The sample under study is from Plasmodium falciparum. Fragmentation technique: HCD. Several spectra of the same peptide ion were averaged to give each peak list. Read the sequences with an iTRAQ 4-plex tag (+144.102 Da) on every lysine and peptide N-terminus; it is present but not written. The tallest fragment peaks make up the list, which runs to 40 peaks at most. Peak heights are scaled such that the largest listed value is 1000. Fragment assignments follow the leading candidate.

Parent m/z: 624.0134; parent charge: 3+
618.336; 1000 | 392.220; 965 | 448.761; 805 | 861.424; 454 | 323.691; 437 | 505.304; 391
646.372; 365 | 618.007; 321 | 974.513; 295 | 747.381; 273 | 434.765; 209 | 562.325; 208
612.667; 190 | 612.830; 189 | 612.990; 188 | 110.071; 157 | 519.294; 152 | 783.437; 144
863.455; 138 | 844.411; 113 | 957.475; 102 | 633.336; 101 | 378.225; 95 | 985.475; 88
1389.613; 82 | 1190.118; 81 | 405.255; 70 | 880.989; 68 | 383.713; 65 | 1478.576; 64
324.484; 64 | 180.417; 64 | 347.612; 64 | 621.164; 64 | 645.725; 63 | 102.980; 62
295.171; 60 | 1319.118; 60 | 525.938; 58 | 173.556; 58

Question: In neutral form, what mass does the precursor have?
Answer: Evaluating 3 × (m/z − 1.00728) gives 1869.018 Da.

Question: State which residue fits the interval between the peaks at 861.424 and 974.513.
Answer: Spacing 113.089 -> leucine or isoleucine (L/I), residue mass 113.084.

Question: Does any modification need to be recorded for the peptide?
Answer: Negative.

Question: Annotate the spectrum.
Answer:
  405.255 y2 +NK
  519.294 y3 +N
  633.336 y4 +N
  747.381 y5 +N
  861.424 y6 +N
  974.513 y7 +L
  612.830 y9++ +HL
  646.372 b3 +KND
  323.691 b3++
  783.437 b4 +H
  392.220 b4++
  448.761 b5++ +L
  505.304 b6++ +L
  562.325 b7++ +N
  844.411 y6-NH3
  957.475 y7-NH3
  618.007 prec-H2O+++
  618.336 prec-NH3+++
  110.071 immonium H

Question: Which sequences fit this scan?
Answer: KNDHLLNNNNNK (prob. 99%)

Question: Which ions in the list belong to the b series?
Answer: b3, b4, b5, b6 and b7.